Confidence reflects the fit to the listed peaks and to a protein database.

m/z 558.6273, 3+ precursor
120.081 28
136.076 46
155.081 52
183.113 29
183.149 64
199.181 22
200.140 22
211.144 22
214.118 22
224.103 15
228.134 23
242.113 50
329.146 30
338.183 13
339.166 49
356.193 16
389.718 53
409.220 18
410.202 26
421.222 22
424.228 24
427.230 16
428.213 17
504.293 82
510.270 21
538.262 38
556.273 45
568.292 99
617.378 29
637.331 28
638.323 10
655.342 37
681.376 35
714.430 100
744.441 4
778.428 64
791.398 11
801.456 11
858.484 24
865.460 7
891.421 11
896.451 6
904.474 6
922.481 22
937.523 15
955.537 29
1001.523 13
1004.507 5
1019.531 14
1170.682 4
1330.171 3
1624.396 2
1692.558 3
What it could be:
1) QVQAEVPGSPIFVM(+15.99)R - confident
Elemental formula: C74H120N20O22S | Error: -0.4 ppm | Intensity explained: 87% | Bonds covered: 11 of 14 | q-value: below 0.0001 | Protein: Acetyl-CoA carboxylase 1 (ACACA, Q13085) | Protein positions: 336-350 | Taxon: Homo sapiens | Order not fixed by the main ion series: Q1-V2, V13-R15
Peak assignments:
421.222 → y3
568.292 → y4
681.376 → y5
778.428 → y6
389.718 → y6²⁺
865.460 → y7
922.481 → y8
1019.531 → y9
510.270 → y9²⁺
228.134 → b2
356.193 → b3
427.230 → b4
556.273 → b5
655.342 → b6
896.451 → b9
504.293 → y4-CH4SO
617.378 → y5-CH4SO
714.430 → y6-CH4SO
424.228 → y7-H2O²⁺
858.484 → y8-CH4SO
904.474 → y8-H2O
955.537 → y9-CH4SO
1001.523 → y9-H2O
338.183 → b3-H2O
339.166 → b3-NH3
409.220 → b4-H2O
410.202 → b4-NH3
538.262 → b5-H2O
637.331 → b6-H2O
791.398 → b8-H2O
200.140 → a2
155.081 → internal-PG
183.149 → internal-PI-CO
211.144 → internal-PI
224.103 → internal-PGS-H2O
242.113 → internal-PGS
329.146 → internal-QAE
428.213 → internal-VQAE
120.081 → imm(F)

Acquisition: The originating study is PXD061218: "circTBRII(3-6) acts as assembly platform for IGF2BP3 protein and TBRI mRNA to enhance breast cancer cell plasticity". Organism(s): Homo sapiens. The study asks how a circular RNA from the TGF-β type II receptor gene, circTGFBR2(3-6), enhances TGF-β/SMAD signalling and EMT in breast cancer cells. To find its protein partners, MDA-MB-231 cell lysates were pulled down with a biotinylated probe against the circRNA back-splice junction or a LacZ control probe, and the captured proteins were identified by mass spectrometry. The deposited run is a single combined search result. The proteins were cleaved with trypsin. For these measurements the instrument was Orbitrap Exploris 480 and fragmentation was done by HCD.